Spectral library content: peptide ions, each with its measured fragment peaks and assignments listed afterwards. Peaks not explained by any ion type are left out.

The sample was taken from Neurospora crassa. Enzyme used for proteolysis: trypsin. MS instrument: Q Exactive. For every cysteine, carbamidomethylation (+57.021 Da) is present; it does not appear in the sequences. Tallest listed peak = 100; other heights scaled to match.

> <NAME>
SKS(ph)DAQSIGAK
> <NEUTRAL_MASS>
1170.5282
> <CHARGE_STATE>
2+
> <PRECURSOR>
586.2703
#mass/charge;Abund;Annotation
129.102;100.0;y1-H2O
147.113;21.4;y1
216.135;20.4;b2
275.171;17.2;y3
858.431;14.8;y9-H3PO4
130.087;13.8;y1-NH3
537.283;8.6;precursor-H3PO4++
198.124;7.9;b2-H2O
199.108;7.2;b2-NH3
285.156;7.1;b3-H3PO4
674.380;6.5;y7
Estimated confidence: 95%